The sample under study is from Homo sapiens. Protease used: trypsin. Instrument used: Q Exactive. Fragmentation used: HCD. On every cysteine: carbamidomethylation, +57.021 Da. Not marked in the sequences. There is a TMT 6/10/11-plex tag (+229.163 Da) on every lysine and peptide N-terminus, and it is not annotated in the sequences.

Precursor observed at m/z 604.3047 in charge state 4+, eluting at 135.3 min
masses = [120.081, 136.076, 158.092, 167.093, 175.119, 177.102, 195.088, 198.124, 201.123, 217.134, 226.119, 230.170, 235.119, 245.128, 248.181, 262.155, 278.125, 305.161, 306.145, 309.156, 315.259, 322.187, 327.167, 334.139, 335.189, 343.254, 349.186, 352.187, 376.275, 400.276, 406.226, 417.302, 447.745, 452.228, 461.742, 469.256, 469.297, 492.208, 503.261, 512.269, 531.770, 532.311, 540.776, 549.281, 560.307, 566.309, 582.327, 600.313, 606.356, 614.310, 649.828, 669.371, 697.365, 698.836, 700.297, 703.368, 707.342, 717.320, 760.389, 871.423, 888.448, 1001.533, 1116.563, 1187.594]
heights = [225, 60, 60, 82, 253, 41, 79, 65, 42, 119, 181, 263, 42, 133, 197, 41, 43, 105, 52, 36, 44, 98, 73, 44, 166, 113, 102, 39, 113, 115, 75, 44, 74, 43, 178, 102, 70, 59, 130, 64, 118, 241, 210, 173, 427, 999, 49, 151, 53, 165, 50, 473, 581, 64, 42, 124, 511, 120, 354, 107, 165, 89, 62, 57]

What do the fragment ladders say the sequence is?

In neutral form, the 4+ precursor at m/z 604.3047 has a mass of 2413.190 Da.

From a start of water plus a proton (19.018), the y ions read from the C-terminal end:
y1 175.119: +156.101 = R
y2 322.187: +147.068 = F
y3 469.256: +147.069 = F
y4 566.309: +97.053 = P
y5 703.368: +137.059 = H
y6 760.389: +57.021 = G
y7 888.448: +128.059 = Q
y8 1001.533: +113.085 = L/I
y9 1116.563: +115.030 = D
y10 1187.594: +71.031 = A
From the end of the y ladder to the whole peptide (MH+): 1226.60 = a gap of unknown composition

b-ion ladder, read starting at the N-terminus, from a single proton (1.007):
b1 343.254: +342.247 = L/I with the terminal +229.16
b2 400.276: +57.022 = G
b3 560.307: +160.031 = C(+57.02)
b4 697.365: +137.058 = H

Across the two ladders, b 697.365 to the complement of y 1187.594: 530.25 = a gap of unknown composition

Putting the steps together: LGCH[530.25]ADLQGHPFFR. This is not a full sequence. Any L could be I.

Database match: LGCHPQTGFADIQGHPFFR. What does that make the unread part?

PQTGF weighs 530.249, for the gap of 530.25.
The whole peptide comes to 2413.195 Da, against 2413.190 measured.

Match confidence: 99%
Fragment annotation: {"120.081": "immonium F", "158.092": "y1-NH3", "167.093": "int. GH-CO", "175.119": "y1", "195.088": "int. GH", "198.124": "int. PQ-CO", "217.134": "int. PF-CO", "226.119": "int. PQ", "230.170": "whole tag", "235.119": "int. HP", "245.128": "int. PF", "305.161": "y2-NH3", "306.145": "int. TGF", "309.156": "int. PQT-H2O", "315.259": "a1", "322.187": "y2", "327.167": "int. PQT", "334.139": "int. FAD", "343.254": "b1", "349.186": "b4(2+)", "352.187": "y5(2+)", "400.276": "b2", "452.228": "y3-NH3", "461.742": "b6(2+)", "469.256": "y3", "503.261": "b7-H2O(2+)", "512.269": "b7(2+)", "531.770": "b8-H2O(2+)", "532.311": "a3", "540.776": "b8(2+)", "549.281": "y4-NH3", "560.307": "b3", "566.309": "y4", "614.310": "b9(2+)", "649.828": "b10(2+)", "669.371": "a4", "697.365": "b4", "703.368": "y5", "707.342": "b11(2+)", "760.389": "y6", "871.423": "y7-NH3", "888.448": "y7", "1001.533": "y8", "1116.563": "y9", "1187.594": "y10"}